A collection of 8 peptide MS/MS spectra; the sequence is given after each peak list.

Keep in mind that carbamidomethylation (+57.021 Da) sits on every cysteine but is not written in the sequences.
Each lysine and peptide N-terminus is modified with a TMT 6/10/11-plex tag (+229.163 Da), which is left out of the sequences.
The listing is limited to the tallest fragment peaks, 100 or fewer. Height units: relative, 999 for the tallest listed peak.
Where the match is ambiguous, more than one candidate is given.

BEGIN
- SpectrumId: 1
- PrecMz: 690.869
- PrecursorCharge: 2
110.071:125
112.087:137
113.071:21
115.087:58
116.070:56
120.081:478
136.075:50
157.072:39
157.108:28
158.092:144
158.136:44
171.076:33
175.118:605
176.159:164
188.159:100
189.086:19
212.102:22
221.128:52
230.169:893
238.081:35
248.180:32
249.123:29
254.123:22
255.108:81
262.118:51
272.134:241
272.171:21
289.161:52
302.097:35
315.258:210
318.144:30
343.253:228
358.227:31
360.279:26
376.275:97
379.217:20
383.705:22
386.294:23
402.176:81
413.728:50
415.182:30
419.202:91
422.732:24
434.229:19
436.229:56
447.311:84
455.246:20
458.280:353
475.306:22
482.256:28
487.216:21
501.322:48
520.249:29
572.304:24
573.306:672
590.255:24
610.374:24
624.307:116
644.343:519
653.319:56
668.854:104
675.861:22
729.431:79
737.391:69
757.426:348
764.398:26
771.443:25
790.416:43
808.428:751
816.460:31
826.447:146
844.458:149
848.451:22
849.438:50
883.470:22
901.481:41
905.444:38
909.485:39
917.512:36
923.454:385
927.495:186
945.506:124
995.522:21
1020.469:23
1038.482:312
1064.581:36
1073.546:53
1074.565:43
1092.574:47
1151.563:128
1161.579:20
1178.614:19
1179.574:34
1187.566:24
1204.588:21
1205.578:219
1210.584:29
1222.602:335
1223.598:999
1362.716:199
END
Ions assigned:
m/z 175.118: y1 +R
m/z 289.161: y2 +N
m/z 436.229: y3 +F
m/z 624.307: y5 +ST
m/z 737.391: y6 +I
m/z 808.428: y7 +A
m/z 923.454: y8 +D
m/z 1038.482: y9 +D
m/z 343.253: b1 +I
m/z 458.280: b2 +D
m/z 573.306: b3 +D
m/z 644.343: b4 +A
m/z 757.426: b5 +I
m/z 844.458: b6 +S
m/z 945.506: b7 +T
m/z 1092.574: b8 +F
m/z 157.108: y1-H2O
m/z 158.092: y1-NH3
m/z 272.134: y2-NH3
m/z 419.202: y3-NH3
m/z 520.249: y4-NH3
m/z 790.416: y7-H2O
m/z 905.444: y8-H2O
m/z 1020.469: y9-H2O
m/z 826.447: b6-H2O
m/z 927.495: b7-H2O
m/z 1074.565: b8-H2O
m/z 315.258: a1
m/z 729.431: a5
m/z 816.460: a6
m/z 917.512: a7
m/z 1064.581: a8
m/z 171.076: internal-ST-H2O
m/z 189.086: internal-ST
m/z 221.128: internal-TF-CO
m/z 249.123: internal-TF
m/z 262.118: internal-FN
m/z 302.097: internal-DDA
m/z 415.182: internal-DDAI
m/z 112.087: imm. R-NH3
m/z 120.081: imm. F
m/z 230.169: whole tag
Hits:
  IDDAISTFNR | high, 99%
Molecular formula: C57[13C]4H98N15[15N]O20
Matched intensity: 66%
Bond coverage: 9 of 9
Species: Nematostella vectensis

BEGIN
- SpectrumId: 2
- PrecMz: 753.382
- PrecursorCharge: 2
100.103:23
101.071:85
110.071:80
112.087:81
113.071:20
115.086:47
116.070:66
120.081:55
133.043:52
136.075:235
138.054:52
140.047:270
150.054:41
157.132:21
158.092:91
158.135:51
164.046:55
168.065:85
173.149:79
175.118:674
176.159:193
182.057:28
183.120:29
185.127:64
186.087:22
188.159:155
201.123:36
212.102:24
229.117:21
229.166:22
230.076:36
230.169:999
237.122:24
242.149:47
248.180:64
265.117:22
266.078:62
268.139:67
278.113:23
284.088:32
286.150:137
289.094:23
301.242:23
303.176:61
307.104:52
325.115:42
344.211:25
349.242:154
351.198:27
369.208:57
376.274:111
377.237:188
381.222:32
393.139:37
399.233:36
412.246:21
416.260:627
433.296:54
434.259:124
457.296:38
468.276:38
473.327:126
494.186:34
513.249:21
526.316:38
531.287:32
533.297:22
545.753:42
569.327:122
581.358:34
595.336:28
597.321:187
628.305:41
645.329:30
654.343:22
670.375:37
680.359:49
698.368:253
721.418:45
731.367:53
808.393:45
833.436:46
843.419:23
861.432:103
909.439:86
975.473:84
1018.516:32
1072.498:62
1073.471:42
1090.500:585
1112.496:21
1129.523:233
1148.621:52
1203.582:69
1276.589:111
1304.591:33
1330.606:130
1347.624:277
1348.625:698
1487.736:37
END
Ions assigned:
m/z 175.118: y1 +R
m/z 303.176: y2 +Q
m/z 416.260: y3 +L
m/z 531.287: y4 +D
m/z 645.329: y5 +N
m/z 808.393: y6 +Y
m/z 909.439: y7 +T
m/z 1072.498: y8 +Y
m/z 1129.523: y9 +G
m/z 377.237: b1 +F
m/z 434.259: b2 +G
m/z 597.321: b3 +Y
m/z 698.368: b4 +T
m/z 861.432: b5 +Y
m/z 975.473: b6 +N
m/z 1090.500: b7 +D
m/z 1203.582: b8 +L
m/z 158.092: y1-NH3
m/z 286.150: y2-NH3
m/z 399.233: y3-NH3
m/z 628.305: y5-NH3
m/z 1112.496: y9-NH3
m/z 680.359: b4-H2O
m/z 843.419: b5-H2O
m/z 1073.471: b7-NH3
m/z 349.242: a1
m/z 569.327: a3
m/z 670.375: a4
m/z 833.436: a5
m/z 201.123: internal-DL-CO
m/z 229.117: internal-DL
m/z 230.076: internal-ND
m/z 237.122: internal-YT-CO
m/z 242.149: internal-LQ
m/z 265.117: internal-YT
m/z 278.113: internal-YN
m/z 393.139: internal-YND
m/z 494.186: internal-TYND
m/z 101.071: imm. Q
m/z 112.087: imm. R-NH3
m/z 120.081: imm. F
m/z 136.075: imm. Y
m/z 230.169: whole tag
Hits:
  FGYTYNDLQR | high, 99%
Molecular formula: C66[13C]4H101N16[15N]O20
Matched intensity: 60%
Bond coverage: 9 of 9
Species: Nematostella vectensis

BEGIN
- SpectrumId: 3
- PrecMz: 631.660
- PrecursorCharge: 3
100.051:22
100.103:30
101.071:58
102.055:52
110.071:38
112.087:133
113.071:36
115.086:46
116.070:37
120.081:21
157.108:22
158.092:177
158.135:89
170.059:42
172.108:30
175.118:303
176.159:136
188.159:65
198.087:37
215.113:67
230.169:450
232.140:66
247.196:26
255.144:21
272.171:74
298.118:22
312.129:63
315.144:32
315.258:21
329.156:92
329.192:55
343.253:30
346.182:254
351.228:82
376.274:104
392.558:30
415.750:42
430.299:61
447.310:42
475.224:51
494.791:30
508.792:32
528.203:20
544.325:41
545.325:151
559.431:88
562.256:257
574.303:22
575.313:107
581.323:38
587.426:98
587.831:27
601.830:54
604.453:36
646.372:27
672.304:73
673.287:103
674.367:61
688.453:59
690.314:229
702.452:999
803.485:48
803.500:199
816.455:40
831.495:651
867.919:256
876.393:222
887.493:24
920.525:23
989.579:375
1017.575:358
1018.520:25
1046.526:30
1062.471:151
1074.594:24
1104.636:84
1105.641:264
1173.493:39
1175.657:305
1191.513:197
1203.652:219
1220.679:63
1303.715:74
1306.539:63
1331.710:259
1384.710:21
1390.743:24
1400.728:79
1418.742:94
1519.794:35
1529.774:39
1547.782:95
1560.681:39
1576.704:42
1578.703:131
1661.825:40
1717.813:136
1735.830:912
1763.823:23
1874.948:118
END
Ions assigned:
m/z 175.118: y1 +R
m/z 232.140: y2 +G
m/z 346.182: y3 +N
m/z 475.224: y4 +E
m/z 562.256: y5 +S
m/z 690.314: y6 +Q
m/z 876.393: y7 +W
m/z 1062.471: y8 +W
m/z 1191.513: y9 +E
m/z 1306.539: y10 +D
m/z 587.426: b1 +K
m/z 702.452: b2 +D
m/z 831.495: b3 +E
m/z 1017.575: b4 +W
m/z 1203.652: b5 +W
m/z 1331.710: b6 +Q
m/z 1418.742: b7 +S
m/z 1547.782: b8 +E
m/z 1661.825: b9 +N
m/z 157.108: y1-H2O
m/z 158.092: y1-NH3
m/z 215.113: y2-NH3
m/z 329.156: y3-NH3
m/z 672.304: y6-H2O
m/z 673.287: y6-NH3
m/z 1173.493: y9-H2O
m/z 1400.728: b7-H2O
m/z 1529.774: b8-H2O
m/z 559.431: a1
m/z 803.500: a3
m/z 989.579: a4
m/z 1175.657: a5
m/z 1303.715: a6
m/z 1390.743: a7
m/z 1519.794: a8
m/z 315.144: internal-WQ
m/z 101.071: imm. Q
m/z 102.055: imm. E
m/z 112.087: imm. R-NH3
m/z 230.169: whole tag
Hits:
  KDEWWQSENGR | high, 99%
Molecular formula: C78[13C]8H127N21[15N]2O25
Matched intensity: 62%
Bond coverage: 10 of 10
Species: Nematostella vectensis

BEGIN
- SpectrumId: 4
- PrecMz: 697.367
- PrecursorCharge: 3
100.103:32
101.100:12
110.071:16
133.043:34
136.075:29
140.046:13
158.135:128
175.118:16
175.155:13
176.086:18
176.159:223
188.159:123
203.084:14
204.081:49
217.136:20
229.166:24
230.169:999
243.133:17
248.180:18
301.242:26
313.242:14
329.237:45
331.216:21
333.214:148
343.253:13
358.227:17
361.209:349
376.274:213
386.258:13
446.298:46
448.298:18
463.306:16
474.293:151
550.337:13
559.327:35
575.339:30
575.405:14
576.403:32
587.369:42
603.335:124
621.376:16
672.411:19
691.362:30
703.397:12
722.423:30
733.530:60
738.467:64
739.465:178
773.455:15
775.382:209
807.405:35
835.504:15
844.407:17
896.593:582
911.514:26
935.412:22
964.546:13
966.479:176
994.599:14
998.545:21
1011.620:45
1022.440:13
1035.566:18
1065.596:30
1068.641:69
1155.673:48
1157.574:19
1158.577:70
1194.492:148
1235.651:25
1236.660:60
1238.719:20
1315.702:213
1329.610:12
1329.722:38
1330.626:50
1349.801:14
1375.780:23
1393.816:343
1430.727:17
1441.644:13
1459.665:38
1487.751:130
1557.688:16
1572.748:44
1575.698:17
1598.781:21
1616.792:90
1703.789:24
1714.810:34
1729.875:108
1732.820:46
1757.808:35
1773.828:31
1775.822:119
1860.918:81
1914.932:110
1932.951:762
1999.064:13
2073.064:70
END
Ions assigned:
m/z 376.274: y1 +K
m/z 733.530: y2 +K
m/z 896.593: y3 +Y
m/z 1011.620: y4 +D
m/z 1068.641: y5 +G
m/z 1155.673: y6 +S
m/z 1315.702: y7 +C
m/z 1430.727: y8 +D
m/z 1487.751: y9 +G
m/z 1616.792: y10 +E
m/z 1729.875: y11 +I
m/z 361.209: b1 +M
m/z 474.293: b2 +I
m/z 603.335: b3 +E
m/z 775.382: b5 +GD
m/z 935.412: b6 +C
m/z 1022.440: b7 +S
m/z 1194.492: b9 +GD
m/z 1714.810: b11 +YK
m/z 994.599: y4-NH3
m/z 1598.781: y10-H2O
m/z 333.214: a1
m/z 446.298: a2
m/z 575.339: a3
m/z 691.362: prec-H2O 3+
m/z 133.043: imm. C(cam)
m/z 136.075: imm. Y
m/z 230.169: whole tag
Hits:
  MIEGDCSGDYKK | high, 99%
Molecular formula: C81[13C]12H151N18[15N]3O28S2
Matched intensity: 51%
Bond coverage: 11 of 11
Species: Nematostella vectensis

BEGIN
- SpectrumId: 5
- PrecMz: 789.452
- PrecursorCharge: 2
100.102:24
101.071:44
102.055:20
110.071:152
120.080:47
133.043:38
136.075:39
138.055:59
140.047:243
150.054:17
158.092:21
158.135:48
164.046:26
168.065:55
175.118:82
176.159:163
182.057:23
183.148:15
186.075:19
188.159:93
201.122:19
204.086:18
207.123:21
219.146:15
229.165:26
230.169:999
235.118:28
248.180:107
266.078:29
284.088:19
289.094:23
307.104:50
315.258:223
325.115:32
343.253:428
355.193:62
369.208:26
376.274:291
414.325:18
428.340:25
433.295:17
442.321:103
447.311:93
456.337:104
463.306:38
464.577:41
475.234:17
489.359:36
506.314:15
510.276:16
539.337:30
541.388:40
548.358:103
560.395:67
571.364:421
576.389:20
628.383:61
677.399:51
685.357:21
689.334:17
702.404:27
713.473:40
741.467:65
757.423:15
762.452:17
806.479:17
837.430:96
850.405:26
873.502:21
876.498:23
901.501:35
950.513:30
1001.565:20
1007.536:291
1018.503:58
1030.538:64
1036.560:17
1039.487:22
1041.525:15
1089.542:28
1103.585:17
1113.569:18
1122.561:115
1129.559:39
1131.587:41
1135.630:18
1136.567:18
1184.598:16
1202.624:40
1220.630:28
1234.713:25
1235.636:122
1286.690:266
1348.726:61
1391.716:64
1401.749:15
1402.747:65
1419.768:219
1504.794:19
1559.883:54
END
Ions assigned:
m/z 376.274: y1 +K
m/z 447.311: y2 +A
m/z 548.358: y3 +T
m/z 677.399: y4 +E
m/z 837.430: y5 +C
m/z 950.513: y6 +L
m/z 1007.536: y7 +G
m/z 1122.561: y8 +D
m/z 1235.636: y9 +I
m/z 343.253: b1 +L
m/z 456.337: b2 +I
m/z 571.364: b3 +D
m/z 628.383: b4 +G
m/z 741.467: b5 +L
m/z 901.501: b6 +C
m/z 1030.538: b7 +E
m/z 1131.587: b8 +T
m/z 1202.624: b9 +A
m/z 1113.569: b8-H2O
m/z 315.258: a1
m/z 428.340: a2
m/z 713.473: a5
m/z 873.502: a6
m/z 1103.585: a8
m/z 102.055: imm. E
m/z 133.043: imm. C(cam)
m/z 230.169: whole tag
Hits:
  LIDGLCETAK | high, 99%
Molecular formula: C63[13C]8H122N14[15N]2O21S
Matched intensity: 54%
Bond coverage: 9 of 9
Species: Nematostella vectensis

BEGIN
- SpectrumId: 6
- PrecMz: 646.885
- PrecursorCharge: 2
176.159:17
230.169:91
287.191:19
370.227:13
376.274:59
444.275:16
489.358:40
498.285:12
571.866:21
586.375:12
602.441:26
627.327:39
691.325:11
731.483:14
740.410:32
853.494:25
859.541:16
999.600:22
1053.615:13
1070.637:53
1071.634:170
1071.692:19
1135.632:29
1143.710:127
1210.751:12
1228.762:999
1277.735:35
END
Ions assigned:
m/z 376.274: y1 +K
m/z 489.358: y2 +L
m/z 602.441: y3 +I
m/z 731.483: y4 +E
m/z 859.541: y5 +Q
m/z 287.191: b1 +G
m/z 691.325: b4 +M(+15.99)QE
m/z 370.227: b2-CH4SO
m/z 498.285: b3-CH4SO
m/z 627.327: b4-CH4SO
m/z 740.410: b5-CH4SO
m/z 853.494: b6-CH4SO
m/z 230.169: whole tag
Hits:
  GM(+15.99)QEILK | fairly high, 90%
Molecular formula: C51[13C]8H103N11[15N]2O16S
Matched intensity: 20%
Bond coverage: 6 of 6
Species: Nematostella vectensis

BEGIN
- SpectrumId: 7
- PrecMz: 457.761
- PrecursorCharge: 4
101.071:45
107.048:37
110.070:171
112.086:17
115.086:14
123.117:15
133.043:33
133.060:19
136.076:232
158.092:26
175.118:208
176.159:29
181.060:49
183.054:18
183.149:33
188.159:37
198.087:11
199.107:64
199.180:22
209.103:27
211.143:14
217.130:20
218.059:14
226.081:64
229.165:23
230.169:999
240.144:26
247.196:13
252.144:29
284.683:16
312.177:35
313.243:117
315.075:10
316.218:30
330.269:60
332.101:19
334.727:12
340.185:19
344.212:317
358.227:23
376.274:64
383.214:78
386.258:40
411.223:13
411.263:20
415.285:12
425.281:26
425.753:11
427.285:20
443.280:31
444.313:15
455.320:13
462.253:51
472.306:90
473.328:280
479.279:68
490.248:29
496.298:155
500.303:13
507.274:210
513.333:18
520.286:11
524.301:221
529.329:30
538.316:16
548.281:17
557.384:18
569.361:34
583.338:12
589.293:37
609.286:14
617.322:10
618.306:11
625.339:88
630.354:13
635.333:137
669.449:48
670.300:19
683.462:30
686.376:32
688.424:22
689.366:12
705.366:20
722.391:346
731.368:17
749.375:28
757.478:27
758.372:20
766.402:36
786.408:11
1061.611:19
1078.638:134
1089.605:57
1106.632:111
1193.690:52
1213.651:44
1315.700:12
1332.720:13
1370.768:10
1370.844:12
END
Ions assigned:
m/z 175.118: y1 +R
m/z 312.177: y2 +H
m/z 383.214: y3 +A
m/z 496.298: y4 +L
m/z 625.339: y5 +E
m/z 722.391: y6 +P
m/z 1193.690: y8 +NK
m/z 344.212: b1 +N
m/z 507.274: b2 +Y
m/z 635.333: b3 +Q
m/z 749.375: b4 +N
m/z 1106.632: b5 +K
m/z 1332.720: b7 +PE
m/z 158.092: y1-NH3
m/z 705.366: y6-NH3
m/z 490.248: b2-NH3
m/z 617.322: b3-H2O
m/z 618.306: b3-NH3
m/z 731.368: b4-H2O
m/z 1089.605: b5-NH3
m/z 1315.700: b7-NH3
m/z 316.218: a1
m/z 479.279: a2
m/z 1078.638: a5
m/z 209.103: internal-AH
m/z 340.185: internal-PEL
m/z 411.223: internal-PELA
m/z 444.313: internal-NK-CO
m/z 455.320: internal-KP
m/z 472.306: internal-NK
m/z 548.281: internal-PELAH
m/z 569.361: internal-NKP
m/z 101.071: imm. Q
m/z 110.070: imm. H
m/z 112.086: imm. R-NH3
m/z 136.076: imm. Y
m/z 230.169: whole tag
Hits:
  NYQNKPELAHR | high, 99%
Molecular formula: C75[13C]8H132N22[15N]2O22
Matched intensity: 64%
Bond coverage: 10 of 10
Species: Nematostella vectensis

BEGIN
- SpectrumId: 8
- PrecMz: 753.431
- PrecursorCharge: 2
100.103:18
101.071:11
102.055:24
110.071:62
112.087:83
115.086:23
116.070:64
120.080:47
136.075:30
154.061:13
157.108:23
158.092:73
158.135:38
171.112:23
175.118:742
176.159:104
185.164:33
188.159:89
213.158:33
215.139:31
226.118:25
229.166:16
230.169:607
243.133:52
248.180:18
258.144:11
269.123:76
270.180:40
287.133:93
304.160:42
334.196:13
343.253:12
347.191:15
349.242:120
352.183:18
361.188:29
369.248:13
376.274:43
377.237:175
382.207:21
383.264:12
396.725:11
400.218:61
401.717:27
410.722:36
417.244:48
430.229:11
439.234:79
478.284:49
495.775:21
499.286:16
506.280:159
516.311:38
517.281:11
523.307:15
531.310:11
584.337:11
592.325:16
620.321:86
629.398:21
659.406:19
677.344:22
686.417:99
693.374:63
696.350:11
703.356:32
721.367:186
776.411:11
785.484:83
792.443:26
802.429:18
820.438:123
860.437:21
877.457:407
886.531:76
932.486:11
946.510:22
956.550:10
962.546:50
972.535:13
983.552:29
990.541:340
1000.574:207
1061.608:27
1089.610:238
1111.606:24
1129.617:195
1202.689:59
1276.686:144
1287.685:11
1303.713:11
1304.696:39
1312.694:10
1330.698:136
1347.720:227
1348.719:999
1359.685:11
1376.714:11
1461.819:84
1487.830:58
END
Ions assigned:
m/z 175.118: y1 +R
m/z 304.160: y2 +E
m/z 417.244: y3 +I
m/z 516.311: y4 +V
m/z 629.398: y5 +L
m/z 686.417: y6 +G
m/z 785.484: y7 +V
m/z 886.531: y8 +T
m/z 1000.574: y9 +N
m/z 1129.617: y10 +E
m/z 377.237: b1 +F
m/z 506.280: b2 +E
m/z 620.321: b3 +N
m/z 721.367: b4 +T
m/z 820.438: b5 +V
m/z 877.457: b6 +G
m/z 990.541: b7 +L
m/z 1089.610: b8 +V
m/z 1202.689: b9 +I
m/z 157.108: y1-H2O
m/z 158.092: y1-NH3
m/z 287.133: y2-NH3
m/z 400.218: y3-NH3
m/z 499.286: y4-NH3
m/z 983.552: y9-NH3
m/z 1111.606: y10-H2O
m/z 703.356: b4-H2O
m/z 802.429: b5-H2O
m/z 860.437: b6-NH3
m/z 972.535: b7-H2O
m/z 349.242: a1
m/z 478.284: a2
m/z 592.325: a3
m/z 693.374: a4
m/z 792.443: a5
m/z 962.546: a7
m/z 1061.608: a8
m/z 171.112: internal-GL
m/z 185.164: internal-LV-CO
m/z 213.158: internal-LV
m/z 215.139: internal-IE-CO
m/z 243.133: internal-IE
m/z 258.144: internal-TVG
m/z 270.180: internal-VGL
m/z 369.248: internal-VGLV
m/z 383.264: internal-GLVI
m/z 102.055: imm. E
m/z 112.087: imm. R-NH3
m/z 120.080: imm. F
m/z 230.169: whole tag
Hits:
  FENTVGLVIER | high, 99%
Molecular formula: C65[13C]4H113N16[15N]O20
Matched intensity: 64%
Bond coverage: 10 of 10
Species: Nematostella vectensis

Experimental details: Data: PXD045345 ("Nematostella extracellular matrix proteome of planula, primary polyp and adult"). In terms of species, the sample is from Nematostella vectensis. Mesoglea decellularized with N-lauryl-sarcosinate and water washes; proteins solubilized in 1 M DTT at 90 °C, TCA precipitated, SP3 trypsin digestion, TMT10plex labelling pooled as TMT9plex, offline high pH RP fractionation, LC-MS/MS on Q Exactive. The enzyme used for digestion was trypsin. The instrument was Q Exactive.